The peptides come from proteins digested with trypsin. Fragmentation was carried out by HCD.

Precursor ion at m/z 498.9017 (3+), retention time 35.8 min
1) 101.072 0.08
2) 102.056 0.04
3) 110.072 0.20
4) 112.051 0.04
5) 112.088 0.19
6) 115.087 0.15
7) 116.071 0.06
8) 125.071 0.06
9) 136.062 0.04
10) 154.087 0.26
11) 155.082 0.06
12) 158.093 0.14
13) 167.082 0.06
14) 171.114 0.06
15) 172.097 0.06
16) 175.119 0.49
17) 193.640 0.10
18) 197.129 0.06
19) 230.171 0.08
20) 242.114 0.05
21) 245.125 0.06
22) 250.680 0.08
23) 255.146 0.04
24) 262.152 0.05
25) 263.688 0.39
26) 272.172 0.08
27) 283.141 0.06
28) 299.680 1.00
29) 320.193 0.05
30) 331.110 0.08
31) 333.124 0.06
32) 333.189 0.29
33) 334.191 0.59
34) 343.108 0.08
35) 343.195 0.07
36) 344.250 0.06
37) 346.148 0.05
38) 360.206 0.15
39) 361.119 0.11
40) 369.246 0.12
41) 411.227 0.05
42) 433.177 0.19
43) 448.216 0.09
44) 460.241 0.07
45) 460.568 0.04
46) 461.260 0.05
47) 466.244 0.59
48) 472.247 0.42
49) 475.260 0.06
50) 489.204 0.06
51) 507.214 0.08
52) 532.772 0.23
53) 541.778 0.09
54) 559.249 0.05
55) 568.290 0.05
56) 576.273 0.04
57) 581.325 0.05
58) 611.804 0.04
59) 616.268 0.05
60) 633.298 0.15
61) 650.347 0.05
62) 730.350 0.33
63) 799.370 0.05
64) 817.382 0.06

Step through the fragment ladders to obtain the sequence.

The precursor m/z of 498.9017 at charge 3+ translates to a neutral mass of 1493.683 Da.

y ladder from the C-terminus, baseline water + proton = 19.018:
y1 175.119: +156.101 = R
y2 262.152: +87.033 = S
y3 333.189: +71.037 = A
y4 448.216: +115.027 = D
y5 576.273: +128.057 = Q
y6 633.298: +57.025 = G
y7 730.350: +97.052 = P
MH+ minus the last y ion: 764.34 = a gap that this step does not resolve

So far the sequence reads [764.34]PGQDASR, with masses in place of the unread parts.

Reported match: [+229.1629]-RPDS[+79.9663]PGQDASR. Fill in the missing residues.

764.34: [+229.1629]-RPDS[+79.9663], 764.342 by calculation
The whole peptide comes to 1493.683 Da, against 1493.683 measured.

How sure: 0.99
Peak assignments: 175.12 = y1; 262.15 = y2; 333.19 = y3; 448.22 = y4; 576.27 = y5; 633.30 = y6; 730.35 = y7; 193.64 = b1 2+; 299.68 = b3 2+; 158.09 = y1-NH3; 245.13 = y2-NH3; 559.25 = y5-NH3; 616.27 = y6-NH3; 799.37 = y8-H3PO4; 581.33 = b3-NH3; 334.19 = b4-H3PO4 2+; 411.23 = b6-H3PO4 2+; 475.26 = b7-H3PO4 2+; 532.77 = b8-H3PO4 2+; 568.29 = b9-H3PO4 2+; 611.80 = b10-H3PO4 2+; 466.24 = prec-H3PO4 3+; 155.08 = internal-PG; 283.14 = internal-PGQ; 101.07 = immonium Q; 112.09 = immonium R-NH3; 230.17 = tag ion